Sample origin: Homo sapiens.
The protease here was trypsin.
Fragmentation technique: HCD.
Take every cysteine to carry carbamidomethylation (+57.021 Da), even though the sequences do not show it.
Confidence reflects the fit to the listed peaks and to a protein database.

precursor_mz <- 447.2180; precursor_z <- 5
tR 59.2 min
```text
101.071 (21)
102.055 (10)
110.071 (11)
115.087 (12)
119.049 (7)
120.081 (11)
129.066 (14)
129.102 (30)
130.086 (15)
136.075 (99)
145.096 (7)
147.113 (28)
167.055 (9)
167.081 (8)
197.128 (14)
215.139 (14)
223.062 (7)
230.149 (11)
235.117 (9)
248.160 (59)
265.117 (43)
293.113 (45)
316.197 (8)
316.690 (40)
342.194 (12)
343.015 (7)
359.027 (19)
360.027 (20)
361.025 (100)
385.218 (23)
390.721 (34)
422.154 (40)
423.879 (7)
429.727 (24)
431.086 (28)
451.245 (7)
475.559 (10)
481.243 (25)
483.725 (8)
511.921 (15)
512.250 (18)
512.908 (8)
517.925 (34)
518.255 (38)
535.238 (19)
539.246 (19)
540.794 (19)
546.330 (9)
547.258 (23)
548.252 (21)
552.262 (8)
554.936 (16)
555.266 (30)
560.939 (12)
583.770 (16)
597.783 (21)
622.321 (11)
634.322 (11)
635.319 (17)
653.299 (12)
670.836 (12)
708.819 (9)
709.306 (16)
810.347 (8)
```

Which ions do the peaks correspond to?
101.07 -> imm(Q) | 102.06 -> imm(E) | 110.07 -> imm(H) | 129.10 -> y1-18 | 130.09 -> y1-17 | 136.08 -> imm(Y) | 147.11 -> y1 | 230.15 -> y2-18 | 248.16 -> y2 | 265.12 -> a2 | 293.11 -> b2 | 316.69 -> y5^2 | 385.22 -> internal DLR | 422.15 -> b3 | 423.88 -> y11^3 | 481.24 -> y13^3 | 535.24 -> b4 | 635.32 -> y11^2 | 670.84 -> y12^2

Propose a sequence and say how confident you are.
YEELQQTAGRHGDDLRN[Deamidated]TK, secure

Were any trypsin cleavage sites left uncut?
Missed sites: 2, after R10 and R16.

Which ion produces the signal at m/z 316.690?
The peak at m/z 316.690 comes from y5^2, that is, the last 5 residues (LRNTK), charge 2+.

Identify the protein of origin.
Keratin, type II cytoskeletal 5 (KRT5, P13647), residues 365 to 383.